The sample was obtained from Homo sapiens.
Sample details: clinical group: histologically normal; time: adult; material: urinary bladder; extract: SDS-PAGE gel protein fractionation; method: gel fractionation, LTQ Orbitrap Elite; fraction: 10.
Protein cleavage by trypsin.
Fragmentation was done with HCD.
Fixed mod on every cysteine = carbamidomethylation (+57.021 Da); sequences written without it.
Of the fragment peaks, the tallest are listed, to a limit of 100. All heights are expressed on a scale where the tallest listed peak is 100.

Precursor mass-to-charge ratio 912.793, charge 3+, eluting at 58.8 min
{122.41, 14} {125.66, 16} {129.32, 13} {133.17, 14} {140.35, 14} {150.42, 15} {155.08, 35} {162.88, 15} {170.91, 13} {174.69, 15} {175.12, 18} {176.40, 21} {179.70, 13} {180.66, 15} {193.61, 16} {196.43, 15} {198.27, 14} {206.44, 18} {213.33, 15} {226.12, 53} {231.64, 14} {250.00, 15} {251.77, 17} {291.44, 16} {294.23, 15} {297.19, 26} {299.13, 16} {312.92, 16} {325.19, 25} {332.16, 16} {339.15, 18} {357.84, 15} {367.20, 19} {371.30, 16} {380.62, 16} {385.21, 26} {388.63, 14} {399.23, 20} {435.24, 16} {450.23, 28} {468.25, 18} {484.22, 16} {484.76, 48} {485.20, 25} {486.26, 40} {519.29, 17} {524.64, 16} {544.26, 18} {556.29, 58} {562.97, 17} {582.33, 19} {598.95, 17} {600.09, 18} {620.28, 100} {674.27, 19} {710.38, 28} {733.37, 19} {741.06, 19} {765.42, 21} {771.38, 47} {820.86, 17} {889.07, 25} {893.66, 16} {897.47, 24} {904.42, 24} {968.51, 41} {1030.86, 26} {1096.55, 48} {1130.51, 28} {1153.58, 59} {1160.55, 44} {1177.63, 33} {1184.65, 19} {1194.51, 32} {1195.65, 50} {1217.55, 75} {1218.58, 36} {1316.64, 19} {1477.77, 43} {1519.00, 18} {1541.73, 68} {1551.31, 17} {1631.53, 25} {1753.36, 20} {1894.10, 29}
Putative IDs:
  PTVSTPTVNAVQPGAVGPSNELPGM[Oxidation]SGR (strong)
Modified residues: oxidation on M25
Matched intensity: 40%
Protein's organism: Homo sapiens
Observed mass: 2735.357 Da
Order not fixed by the main ion series: P1-S4, P6-N9, V11-Q12, P13-A15, P18-E21, P23-G27
Assigned peaks:
y1	175.12
int PGA	226.12
int PSN	299.13
int VQP	325.19
b4-H2O	367.20
b4	385.21
int TPTV	399.23
b5-H2O	468.25
b5	486.26
y6-CH4SO	556.29
int PTVNAV	582.33
y6	620.28
y7	733.37
b8-H2O	765.42
y16++	771.38
b9	897.47
b10	968.51
y11	1160.55
b12-H2O	1177.63
b12	1195.65
y12	1217.55
y13	1316.64
y16	1541.73